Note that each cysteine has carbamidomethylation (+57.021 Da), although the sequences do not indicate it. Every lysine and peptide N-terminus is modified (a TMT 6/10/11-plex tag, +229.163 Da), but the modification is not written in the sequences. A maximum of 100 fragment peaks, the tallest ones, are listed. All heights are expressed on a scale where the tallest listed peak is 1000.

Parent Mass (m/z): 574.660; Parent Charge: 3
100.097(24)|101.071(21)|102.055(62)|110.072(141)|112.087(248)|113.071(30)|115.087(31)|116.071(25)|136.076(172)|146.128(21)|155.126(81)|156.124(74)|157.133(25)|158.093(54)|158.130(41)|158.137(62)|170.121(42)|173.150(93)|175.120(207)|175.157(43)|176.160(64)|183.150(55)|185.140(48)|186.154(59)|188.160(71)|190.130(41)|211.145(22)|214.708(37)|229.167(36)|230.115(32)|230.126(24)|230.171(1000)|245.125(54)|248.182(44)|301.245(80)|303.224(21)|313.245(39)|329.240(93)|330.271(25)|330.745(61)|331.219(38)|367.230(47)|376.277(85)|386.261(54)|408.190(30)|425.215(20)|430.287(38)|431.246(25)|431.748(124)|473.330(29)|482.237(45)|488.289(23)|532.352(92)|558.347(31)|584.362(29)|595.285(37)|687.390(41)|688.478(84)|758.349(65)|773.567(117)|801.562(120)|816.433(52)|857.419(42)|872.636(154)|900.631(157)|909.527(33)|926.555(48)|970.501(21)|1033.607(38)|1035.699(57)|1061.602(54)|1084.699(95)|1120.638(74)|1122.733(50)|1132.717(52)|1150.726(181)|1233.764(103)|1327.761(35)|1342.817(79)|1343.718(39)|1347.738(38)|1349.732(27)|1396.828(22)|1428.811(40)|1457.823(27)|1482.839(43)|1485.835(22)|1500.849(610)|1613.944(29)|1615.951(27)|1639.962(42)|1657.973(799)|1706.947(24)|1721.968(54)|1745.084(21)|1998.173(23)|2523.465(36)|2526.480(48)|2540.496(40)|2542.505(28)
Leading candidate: TKIVYSM[Oxidation]YSR (confidence 0.99)
Modified residues: oxidation on M7
Calculated mass: 1720.9588 Da
Share of listed intensity explained: 41%
Bond coverage: 8 of 9
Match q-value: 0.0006
Taxon: Homo sapiens
Observed mass: 1720.958 Da
Identified fragments: intact tag = 230.171 | R-NH3 immonium = 112.087 | y1 = 175.120 | b6 = 1150.726 | Y immonium = 136.076 | b4 = 900.631 | a4 = 872.636 | b3 = 801.562 | a3 = 773.567 | b7-CH4SO = 1233.764 | b5++ = 532.352 | b2 = 688.478 | y6-CH4SO = 758.349 | precursor = 1721.968 | y2-NH3 = 245.125 | y1-NH3 = 158.093 | b6-H2O = 1132.717 | a6 = 1122.733 | y7-CH4SO = 857.419 | b1 = 331.219 | y5-CH4SO = 595.285 | y9-CH4SO = 1327.761 | y3-NH3 = 408.190 | b8-CH4SO = 1396.828 | y8-CH4SO = 970.501 | a1 = 303.224 | y3 = 425.215

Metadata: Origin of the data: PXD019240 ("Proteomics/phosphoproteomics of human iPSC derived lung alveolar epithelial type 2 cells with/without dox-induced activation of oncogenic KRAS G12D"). The sample material stems from Homo sapiens. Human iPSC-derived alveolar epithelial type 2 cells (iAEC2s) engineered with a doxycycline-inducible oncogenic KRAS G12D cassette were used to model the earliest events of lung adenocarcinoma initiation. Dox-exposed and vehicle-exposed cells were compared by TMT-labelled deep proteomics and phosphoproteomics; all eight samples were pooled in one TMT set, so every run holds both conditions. Sample conditions: strain: iPSC line with NKX2-1 GFP and SFTPC tdTomato reporters; material: iPSC-derived alveolar epithelial type 2 cells; genotype: doxycycline-inducible KRAS G12D in AAVS1; extract: whole proteome; tmt mix: doxycycline vs vehicle. Cleavage enzyme: trypsin. Spectrometer: Q Exactive HF-X. Fragment peaks have been charge-reduced to 1+ wherever their charge could be determined.